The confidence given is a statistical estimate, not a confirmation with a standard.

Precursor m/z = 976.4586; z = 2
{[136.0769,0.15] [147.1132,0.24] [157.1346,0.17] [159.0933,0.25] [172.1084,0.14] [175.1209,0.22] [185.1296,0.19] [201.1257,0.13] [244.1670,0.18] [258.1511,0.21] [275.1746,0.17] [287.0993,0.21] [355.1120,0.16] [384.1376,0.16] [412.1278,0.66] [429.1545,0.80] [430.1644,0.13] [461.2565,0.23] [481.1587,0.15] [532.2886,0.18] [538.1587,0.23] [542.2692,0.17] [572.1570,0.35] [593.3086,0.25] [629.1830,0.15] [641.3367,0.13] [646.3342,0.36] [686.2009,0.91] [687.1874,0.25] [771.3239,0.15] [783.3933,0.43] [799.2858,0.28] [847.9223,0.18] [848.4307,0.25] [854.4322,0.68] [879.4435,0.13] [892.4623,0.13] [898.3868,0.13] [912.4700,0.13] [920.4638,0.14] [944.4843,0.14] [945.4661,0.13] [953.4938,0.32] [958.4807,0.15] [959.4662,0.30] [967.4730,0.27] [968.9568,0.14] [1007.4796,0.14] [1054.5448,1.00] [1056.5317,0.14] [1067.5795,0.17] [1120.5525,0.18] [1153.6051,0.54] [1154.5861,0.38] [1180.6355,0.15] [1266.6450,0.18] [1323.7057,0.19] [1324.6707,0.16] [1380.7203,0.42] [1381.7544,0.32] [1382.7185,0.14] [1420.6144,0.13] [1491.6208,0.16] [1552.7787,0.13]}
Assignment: unassigned
Measured neutral mass: 1950.903 Da

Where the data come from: Biological source: Homo sapiens. Protein digestion was performed with trypsin. MS/MS on Q Exactive HF, fragmentation by HCD.